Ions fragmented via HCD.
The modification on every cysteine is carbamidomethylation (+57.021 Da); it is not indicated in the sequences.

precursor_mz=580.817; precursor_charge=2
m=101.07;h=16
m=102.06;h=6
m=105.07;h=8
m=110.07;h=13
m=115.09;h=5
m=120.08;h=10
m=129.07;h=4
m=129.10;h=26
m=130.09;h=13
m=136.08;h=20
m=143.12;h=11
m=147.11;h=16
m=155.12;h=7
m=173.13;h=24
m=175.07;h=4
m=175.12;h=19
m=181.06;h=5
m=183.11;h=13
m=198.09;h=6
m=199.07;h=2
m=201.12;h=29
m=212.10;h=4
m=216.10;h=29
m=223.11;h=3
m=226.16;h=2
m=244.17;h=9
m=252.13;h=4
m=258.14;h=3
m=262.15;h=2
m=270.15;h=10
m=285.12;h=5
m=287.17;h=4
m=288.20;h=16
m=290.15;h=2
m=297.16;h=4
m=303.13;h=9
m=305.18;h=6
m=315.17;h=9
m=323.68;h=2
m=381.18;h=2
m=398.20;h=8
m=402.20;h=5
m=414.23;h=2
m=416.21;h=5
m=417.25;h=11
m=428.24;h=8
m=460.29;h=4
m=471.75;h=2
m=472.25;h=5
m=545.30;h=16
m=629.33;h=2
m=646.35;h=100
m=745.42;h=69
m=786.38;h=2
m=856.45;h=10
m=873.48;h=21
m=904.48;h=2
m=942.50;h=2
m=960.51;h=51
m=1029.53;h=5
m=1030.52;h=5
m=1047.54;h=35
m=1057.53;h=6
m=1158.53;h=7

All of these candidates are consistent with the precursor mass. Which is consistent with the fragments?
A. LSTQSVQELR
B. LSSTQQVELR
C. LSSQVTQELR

(C)
A count of matched b and y ions gives 7 for A, 7 for B and 12 for C.

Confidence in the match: 99%
Peak assignments: y5 = 646.35, y6 = 745.42, y8 = 960.51, y9 = 1047.54, b2 = 201.12, internal SQ = 216.10, a2 = 173.13, y7 = 873.48, y1 = 175.12, y2 = 288.20, immonium Q = 101.07, y4 = 545.30, b2-H2O = 183.11, y3 = 417.25, y7-NH3 = 856.45, b3-H2O = 270.15, internal SSQ = 303.13, y5-NH3(2+) = 315.17, y7-H2O(2+) = 428.24, b4-H2O = 398.20, immonium E = 102.06, internal SQ-H2O = 198.09, y9-NH3 = 1030.52, b4 = 416.21, internal SSQ-H2O = 285.12, y8-NH3(2+) = 472.25, y9-H2O = 1029.53, internal SSQV = 402.20, internal SS = 175.07, y5-NH3 = 629.33, y8-H2O = 942.50, y8-H2O(2+) = 471.75, y5(2+) = 323.68